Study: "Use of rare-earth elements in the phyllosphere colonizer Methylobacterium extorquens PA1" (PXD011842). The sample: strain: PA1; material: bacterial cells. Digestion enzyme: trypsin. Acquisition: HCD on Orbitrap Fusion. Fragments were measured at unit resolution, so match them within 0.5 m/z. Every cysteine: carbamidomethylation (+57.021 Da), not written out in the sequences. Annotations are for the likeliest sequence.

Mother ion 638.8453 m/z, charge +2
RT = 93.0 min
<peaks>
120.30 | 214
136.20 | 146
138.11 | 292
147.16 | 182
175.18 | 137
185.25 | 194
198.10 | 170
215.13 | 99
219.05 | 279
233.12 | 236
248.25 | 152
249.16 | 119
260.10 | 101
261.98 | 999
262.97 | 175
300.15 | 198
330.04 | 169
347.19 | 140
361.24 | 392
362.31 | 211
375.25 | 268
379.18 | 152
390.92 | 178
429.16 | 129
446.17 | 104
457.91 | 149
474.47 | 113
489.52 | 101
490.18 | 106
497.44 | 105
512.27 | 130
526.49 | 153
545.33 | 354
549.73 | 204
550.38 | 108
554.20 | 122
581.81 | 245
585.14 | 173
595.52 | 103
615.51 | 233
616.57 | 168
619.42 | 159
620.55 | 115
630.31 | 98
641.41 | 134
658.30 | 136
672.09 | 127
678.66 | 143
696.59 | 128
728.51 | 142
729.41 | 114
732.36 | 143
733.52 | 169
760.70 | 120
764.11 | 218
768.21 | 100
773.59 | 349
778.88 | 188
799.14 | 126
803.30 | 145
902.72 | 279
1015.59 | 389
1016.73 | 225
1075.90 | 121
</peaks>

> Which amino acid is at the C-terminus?
K, that is, lysine.

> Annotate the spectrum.
147.16 [y1 +K], 248.25 [y2 +T], 361.24 [y3 +L], 474.47 [y4 +I], 545.33 [y5 +A], 658.30 [y6 +I], 330.04 [y6++], 773.59 [y7 +D], 902.72 [y8 +E], 1015.59 [y9 +L], 581.81 [y10++ +M[Oxidation]], 261.98 [b2 +[Carbamyl]-AM[Oxidation]], 375.25 [b3 +L], 619.42 [b5 +ED], 732.36 [b6 +I], 803.30 [b7 +A], 641.41 [y6-NH3], 347.19 [a3], 1016.73 [y9 isotope]

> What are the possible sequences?
[Carbamyl]-AM[Oxidation]LEDIAILTK, 90%